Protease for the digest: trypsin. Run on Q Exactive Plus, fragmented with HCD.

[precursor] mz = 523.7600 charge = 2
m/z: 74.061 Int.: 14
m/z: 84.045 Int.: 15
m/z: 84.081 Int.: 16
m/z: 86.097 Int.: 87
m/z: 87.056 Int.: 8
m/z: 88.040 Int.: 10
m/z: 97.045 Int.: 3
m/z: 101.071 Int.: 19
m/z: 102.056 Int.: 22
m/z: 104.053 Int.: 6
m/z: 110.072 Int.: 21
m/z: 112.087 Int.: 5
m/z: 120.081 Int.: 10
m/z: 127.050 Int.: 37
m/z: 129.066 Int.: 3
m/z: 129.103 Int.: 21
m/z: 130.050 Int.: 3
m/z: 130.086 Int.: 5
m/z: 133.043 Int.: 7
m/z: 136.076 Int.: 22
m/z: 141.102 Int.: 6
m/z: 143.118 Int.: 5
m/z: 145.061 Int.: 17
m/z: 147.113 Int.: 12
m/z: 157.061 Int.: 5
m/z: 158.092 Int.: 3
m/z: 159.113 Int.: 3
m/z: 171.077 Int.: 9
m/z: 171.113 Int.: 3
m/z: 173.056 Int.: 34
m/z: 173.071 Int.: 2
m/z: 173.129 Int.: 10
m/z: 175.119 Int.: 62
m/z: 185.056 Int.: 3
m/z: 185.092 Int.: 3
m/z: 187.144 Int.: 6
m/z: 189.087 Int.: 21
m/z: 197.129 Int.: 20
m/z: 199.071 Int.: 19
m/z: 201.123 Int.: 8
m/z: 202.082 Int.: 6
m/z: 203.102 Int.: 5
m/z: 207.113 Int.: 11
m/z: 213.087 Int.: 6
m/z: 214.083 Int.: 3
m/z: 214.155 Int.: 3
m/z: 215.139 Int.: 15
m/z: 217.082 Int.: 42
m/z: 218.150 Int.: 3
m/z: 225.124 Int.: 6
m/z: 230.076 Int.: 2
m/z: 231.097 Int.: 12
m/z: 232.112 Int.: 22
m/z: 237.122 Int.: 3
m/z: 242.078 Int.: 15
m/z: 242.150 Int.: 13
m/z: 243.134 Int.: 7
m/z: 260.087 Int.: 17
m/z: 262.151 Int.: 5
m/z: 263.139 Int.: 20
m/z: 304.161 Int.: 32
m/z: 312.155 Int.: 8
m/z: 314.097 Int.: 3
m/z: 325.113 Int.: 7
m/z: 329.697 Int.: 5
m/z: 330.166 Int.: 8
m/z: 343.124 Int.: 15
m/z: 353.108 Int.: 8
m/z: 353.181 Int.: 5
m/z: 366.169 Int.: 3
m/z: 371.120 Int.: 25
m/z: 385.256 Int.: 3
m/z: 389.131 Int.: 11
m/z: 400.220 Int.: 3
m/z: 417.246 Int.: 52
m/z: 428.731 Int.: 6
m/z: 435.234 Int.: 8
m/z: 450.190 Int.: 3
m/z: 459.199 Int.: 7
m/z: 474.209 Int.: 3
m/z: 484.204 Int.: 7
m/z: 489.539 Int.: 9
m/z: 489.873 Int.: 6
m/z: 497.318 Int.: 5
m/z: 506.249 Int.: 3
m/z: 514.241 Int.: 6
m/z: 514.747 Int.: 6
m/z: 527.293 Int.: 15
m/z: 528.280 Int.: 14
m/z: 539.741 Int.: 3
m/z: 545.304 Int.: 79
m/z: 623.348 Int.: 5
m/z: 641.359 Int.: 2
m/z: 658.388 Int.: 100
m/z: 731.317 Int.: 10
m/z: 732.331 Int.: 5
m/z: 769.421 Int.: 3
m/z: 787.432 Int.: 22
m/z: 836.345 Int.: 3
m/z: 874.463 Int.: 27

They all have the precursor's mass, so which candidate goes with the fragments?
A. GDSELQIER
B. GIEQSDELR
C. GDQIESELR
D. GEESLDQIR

Pick A, GDSELQIER. The number of matched b and y ions is 11 for A, 3 for B, 4 for C and 1 for D.

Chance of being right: 99%
Peak assignments: 84.045 (Imm-E-H2O) | 86.097 (Imm-L/I) | 88.040 (Imm-D) | 101.071 (Imm-Q) | 102.056 (Imm-E) | 112.087 (Imm-R-NH3) | 145.061 (a(2)) | 158.092 (y(1)-NH3) | 173.056 (b(2)) | 175.119 (y(1)) | 189.087 (int SE-CO) | 199.071 (int SE-H2O) | 214.155 (int LQ-CO) | 215.139 (int EL-CO) | 217.082 (int SE) | 225.124 (int EL-H2O) | 242.078 (b(3)-H2O) | 242.150 (int LQ) | 243.134 (int EL) | 260.087 (b(3)) | 304.161 (y(2)) | 312.155 (int SEL-H2O) | 329.697 (y(5)^2) | 330.166 (int SEL) | 371.120 (b(4)-H2O) | 389.131 (b(4)) | 400.220 (y(3)-NH3) | 417.246 (y(3)) | 428.731 (y(7)-H2O^2) | 484.204 (b(5)-H2O) | 527.293 (y(4)-H2O) | 528.280 (y(4)-NH3) | 545.304 (y(4)) | 641.359 (y(5)-NH3) | 658.388 (y(5)) | 769.421 (y(6)-H2O) | 787.432 (y(6)) | 874.463 (y(7))